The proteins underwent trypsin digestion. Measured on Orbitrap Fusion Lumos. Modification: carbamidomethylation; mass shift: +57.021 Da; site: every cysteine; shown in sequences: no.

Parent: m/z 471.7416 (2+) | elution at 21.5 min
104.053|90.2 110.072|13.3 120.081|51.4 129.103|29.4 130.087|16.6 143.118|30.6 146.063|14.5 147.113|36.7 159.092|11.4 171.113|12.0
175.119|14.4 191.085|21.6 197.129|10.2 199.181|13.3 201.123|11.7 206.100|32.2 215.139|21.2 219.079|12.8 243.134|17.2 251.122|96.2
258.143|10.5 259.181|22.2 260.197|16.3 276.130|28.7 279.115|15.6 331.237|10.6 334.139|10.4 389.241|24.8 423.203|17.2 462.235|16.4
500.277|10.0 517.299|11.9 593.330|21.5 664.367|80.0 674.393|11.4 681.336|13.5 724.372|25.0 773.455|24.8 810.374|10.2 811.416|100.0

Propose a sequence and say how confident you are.
MFFQIEK
Estimated probability: 95%

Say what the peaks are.
- y1, 147.113
- y3, 389.241
- y4, 517.299
- y5, 664.367
- b2, 279.115
- y1-H2O, 129.103
- y1-NH3, 130.087
- y2-H2O, 258.143
- y4-NH3, 500.277
- a2, 251.122
- internal IE-CO, 215.139
- internal IE, 243.134
- internal FFQ, 423.203
- imm M, 104.053
- imm F, 120.081

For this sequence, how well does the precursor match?
Computed m/z 471.7413, giving +0.6 ppm error.

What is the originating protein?
Plasmid-related protein (VC_0490, Q9KUM5), residues 1 to 7.

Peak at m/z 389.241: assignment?
That's y3 at m/z 389.241, in other words the last 3 residues (IEK), charge 1+.